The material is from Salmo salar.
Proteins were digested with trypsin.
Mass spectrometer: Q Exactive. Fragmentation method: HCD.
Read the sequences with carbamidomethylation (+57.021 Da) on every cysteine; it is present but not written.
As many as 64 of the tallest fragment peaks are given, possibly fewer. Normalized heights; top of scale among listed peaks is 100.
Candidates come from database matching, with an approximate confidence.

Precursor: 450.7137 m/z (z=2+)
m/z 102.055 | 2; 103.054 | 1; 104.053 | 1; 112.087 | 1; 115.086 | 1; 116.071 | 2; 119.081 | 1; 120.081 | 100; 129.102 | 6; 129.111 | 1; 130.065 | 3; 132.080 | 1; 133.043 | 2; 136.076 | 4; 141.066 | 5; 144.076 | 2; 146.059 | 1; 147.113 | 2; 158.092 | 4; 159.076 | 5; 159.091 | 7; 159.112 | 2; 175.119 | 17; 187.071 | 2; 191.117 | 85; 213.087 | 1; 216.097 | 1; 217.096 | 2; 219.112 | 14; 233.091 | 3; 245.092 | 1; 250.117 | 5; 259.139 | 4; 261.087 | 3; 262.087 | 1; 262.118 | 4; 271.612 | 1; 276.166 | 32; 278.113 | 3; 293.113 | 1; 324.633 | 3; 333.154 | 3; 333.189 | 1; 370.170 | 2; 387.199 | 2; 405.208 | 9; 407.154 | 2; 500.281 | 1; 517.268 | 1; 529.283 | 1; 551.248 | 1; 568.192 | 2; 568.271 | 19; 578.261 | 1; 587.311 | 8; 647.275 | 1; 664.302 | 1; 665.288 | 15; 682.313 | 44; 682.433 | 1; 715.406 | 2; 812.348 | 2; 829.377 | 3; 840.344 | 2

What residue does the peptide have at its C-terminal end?
Arginine [R].

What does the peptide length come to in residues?
The peptide is 7 residues long.

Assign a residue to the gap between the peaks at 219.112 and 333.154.
Taking the difference yields 114.042, in agreement with asparagine (N), residue mass 114.043.

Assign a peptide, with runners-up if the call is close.
AFNYETR
How sure: 99%

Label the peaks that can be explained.
* 102.055 = E immonium
* 112.087 = R-NH3 immonium
* 120.081 = F immonium
* 136.076 = Y immonium
* 158.092 = y1-NH3
* 175.119 = y1
* 191.117 = a2
* 219.112 = b2
* 250.117 = internal-NY-CO
* 259.139 = y2-NH3
* 262.118 = internal-FN
* 276.166 = y2
* 278.113 = internal-NY
* 293.113 = internal-YE
* 333.154 = b3
* 387.199 = y3-H2O
* 405.208 = y3
* 407.154 = internal-NYE
* 551.248 = y4-NH3
* 568.271 = y4
* 664.302 = y5-H2O
* 665.288 = y5-NH3
* 682.313 = y5
* 812.348 = y6-NH3
* 829.377 = y6